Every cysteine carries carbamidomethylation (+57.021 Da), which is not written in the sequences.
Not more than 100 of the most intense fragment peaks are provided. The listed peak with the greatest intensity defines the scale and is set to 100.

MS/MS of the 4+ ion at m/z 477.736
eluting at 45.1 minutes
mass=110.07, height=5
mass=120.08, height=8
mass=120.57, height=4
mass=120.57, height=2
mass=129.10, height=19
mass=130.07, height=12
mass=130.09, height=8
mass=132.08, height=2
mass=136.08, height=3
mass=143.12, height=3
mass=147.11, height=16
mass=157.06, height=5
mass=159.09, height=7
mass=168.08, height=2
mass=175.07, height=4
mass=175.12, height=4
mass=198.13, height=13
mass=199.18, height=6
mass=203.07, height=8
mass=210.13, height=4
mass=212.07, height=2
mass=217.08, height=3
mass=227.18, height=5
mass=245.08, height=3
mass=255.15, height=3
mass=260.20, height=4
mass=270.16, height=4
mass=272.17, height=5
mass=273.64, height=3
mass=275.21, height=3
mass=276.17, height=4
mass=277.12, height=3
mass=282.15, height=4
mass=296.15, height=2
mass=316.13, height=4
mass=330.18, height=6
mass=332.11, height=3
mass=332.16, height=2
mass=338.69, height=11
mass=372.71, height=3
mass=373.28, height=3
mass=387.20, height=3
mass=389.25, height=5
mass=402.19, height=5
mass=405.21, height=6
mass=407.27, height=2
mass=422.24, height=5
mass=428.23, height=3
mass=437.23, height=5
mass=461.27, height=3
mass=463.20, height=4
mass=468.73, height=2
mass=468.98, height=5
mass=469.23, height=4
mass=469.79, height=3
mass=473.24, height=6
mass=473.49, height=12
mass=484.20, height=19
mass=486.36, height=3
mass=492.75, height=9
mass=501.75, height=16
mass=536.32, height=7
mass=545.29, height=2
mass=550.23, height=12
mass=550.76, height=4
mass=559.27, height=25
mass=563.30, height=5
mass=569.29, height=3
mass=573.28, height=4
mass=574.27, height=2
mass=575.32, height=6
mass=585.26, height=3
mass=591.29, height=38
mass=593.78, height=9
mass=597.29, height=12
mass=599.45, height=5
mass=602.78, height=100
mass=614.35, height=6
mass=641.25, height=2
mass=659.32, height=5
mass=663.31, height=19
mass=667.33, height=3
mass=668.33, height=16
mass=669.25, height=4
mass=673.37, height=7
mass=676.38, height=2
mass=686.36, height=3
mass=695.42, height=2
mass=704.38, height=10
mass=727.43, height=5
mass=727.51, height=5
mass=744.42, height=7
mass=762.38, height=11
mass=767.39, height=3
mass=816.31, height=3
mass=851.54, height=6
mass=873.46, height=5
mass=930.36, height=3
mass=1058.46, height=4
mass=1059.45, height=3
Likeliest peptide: KFEWLSDEEAHFNKK
Estimated confidence: almost certain, 99%
Calculated mass: 1906.9214 Da | Intensity explained: 56% | Bond coverage: 12 of 14 | Protein: Mitotic chromosome and X-chromosome-associated protein mix-1 (mix-1, Q09591) | Protein positions: 952-966 | Protein's organism: Caenorhabditis elegans
Assigned peaks: {"imm(H)": 110.07, "imm(F)": 120.08, "y(1)-H2O+": 129.10, "y(1)-NH3+": 130.09, "y(1)+": 147.11, "imm(W)": 159.09, "internal SD-CO": 175.07, "internal SD": 203.07, "internal DE-CO": 217.08, "internal DE": 245.08, "y(2)+": 275.21, "b(2)+": 276.17, "internal FE": 277.12, "b(4)++": 296.15, "internal EW": 316.13, "internal SDE": 332.11, "y(6)++": 372.71, "b(3)-H2O+": 387.20, "y(3)+": 389.25, "y(10)+++": 402.19, "b(3)+": 405.21, "y(7)-H2O++": 428.23, "y(7)++": 437.23, "internal FEW": 463.20, "prec-H2O++++": 473.24, "prec-NH3++++": 473.49, "y(8)-H2O++": 492.75, "y(8)++": 501.75, "y(4)+": 536.32, "y(9)-NH3++": 550.76, "y(9)++": 559.27, "a(4)+": 563.30, "b(4)-H2O+": 573.28, "b(4)+": 591.29, "y(10)-H2O++": 593.78, "y(10)++": 602.78, "y(11)++": 659.32, "a(5)+": 676.38, "b(5)-H2O+": 686.36, "b(5)+": 704.38, "y(6)+": 744.42, "y(7)+": 873.46}

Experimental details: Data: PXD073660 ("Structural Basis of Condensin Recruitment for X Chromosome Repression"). Derived from Caenorhabditis elegans. Conditions of this sample: treatment: BS3 cross-linking; dose: 0.5 mM BS3; extract: in-gel trypsin digest of cross-linked bands. The digesting enzyme was trypsin. Measurements were performed with Orbitrap Ascend as the instrument.